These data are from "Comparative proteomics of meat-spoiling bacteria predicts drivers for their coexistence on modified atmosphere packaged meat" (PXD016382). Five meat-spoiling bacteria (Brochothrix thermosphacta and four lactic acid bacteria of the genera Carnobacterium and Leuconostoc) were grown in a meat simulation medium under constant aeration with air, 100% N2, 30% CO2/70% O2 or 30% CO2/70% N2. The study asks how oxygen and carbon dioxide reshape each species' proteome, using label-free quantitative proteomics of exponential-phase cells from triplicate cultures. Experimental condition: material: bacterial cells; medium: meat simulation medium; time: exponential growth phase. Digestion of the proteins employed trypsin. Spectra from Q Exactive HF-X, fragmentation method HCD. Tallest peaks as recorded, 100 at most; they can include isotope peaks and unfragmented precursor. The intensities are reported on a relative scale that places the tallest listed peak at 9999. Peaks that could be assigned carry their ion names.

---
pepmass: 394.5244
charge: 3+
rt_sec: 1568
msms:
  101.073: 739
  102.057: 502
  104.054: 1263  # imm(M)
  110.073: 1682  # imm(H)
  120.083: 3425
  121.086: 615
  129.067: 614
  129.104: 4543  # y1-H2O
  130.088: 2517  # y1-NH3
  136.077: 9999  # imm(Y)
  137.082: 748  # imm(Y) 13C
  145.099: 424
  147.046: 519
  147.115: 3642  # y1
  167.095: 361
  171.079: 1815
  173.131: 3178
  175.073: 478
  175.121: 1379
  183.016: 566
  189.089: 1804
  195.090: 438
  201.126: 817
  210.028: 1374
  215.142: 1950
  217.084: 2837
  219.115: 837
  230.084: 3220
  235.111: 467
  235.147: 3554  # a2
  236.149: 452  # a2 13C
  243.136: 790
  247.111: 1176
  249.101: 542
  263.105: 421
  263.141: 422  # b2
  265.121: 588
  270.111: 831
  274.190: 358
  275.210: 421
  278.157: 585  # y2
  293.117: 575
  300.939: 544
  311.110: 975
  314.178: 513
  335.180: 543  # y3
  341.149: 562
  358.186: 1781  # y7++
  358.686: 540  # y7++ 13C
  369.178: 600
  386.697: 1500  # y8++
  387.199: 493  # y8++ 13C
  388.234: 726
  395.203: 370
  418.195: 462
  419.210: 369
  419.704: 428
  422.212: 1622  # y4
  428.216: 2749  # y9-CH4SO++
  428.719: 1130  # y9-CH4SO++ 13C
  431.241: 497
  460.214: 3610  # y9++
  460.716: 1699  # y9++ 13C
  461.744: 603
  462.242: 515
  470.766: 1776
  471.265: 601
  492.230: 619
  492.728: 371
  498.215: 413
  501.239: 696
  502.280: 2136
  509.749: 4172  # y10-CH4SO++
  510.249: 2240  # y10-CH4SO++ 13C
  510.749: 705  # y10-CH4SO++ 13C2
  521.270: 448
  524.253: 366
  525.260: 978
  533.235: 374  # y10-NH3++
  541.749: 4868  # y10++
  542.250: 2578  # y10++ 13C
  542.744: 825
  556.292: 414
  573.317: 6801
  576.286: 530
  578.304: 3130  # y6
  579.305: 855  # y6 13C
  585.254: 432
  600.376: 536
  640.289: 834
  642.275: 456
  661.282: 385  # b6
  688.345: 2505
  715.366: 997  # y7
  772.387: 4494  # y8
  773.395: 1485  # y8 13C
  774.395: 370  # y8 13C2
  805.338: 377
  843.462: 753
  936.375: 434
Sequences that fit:
1. VYM[+15.9949]GHGVSGMK | high, 99%
Molecular formula: C50H80N14O15S2
Mass error: +12.2 ppm
Explained intensity: 53%
Bond coverage: 10 of 10
Neutral mass: 1180.551 Da
Order taken from the database: none